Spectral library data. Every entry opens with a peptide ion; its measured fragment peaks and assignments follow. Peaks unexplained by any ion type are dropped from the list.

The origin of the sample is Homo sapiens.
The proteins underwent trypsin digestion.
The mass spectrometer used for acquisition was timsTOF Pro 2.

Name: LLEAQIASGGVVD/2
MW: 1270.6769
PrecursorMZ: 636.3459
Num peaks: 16
427.252 31 b4+
555.312 64 b5+
604.285 33 y7+
627.345 22 precursor-H2O++
668.397 64 b6+
717.377 16 y8+
739.433 40 b7+
809.438 24 b8-NH3+
826.451 19 b8+
883.499 23 b9+
912.511 24 a10+
923.496 22 b10-NH3+
940.502 87 b10+
1011.586 52 a11+
1021.579 16 b11-H2O+
1039.586 100 b11+
Estimated probability: 0.99

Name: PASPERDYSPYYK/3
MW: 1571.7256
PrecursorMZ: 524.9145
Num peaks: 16
256.128 4 b3+
310.172 8 y2+
570.294 12 y4+
657.316 14 y5+
820.394 4 y6+
985.431 31 b9-H2O+
1003.450 11 b9+
1082.482 9 b10-H2O+
1091.515 7 y8+
1263.566 6 b11+
1300.574 7 y10-NH3+
1317.616 37 y10+
1404.635 59 y11+
1457.678 16 y12-H2O+
1475.675 100 y12+
1572.725 64 precursor+
Estimated probability: 0.99

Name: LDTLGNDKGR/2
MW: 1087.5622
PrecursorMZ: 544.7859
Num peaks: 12
232.139 5 y2+
330.167 11 b3+
360.231 18 y3+
380.212 14 y7++
572.273 10 y5-NH3+
589.303 12 y5+
629.301 11 y6-NH3+
646.320 100 y6+
711.343 4 b7-H2O+
759.411 52 y7+
860.458 78 y8+
975.489 56 y9+
Estimated probability: 0.99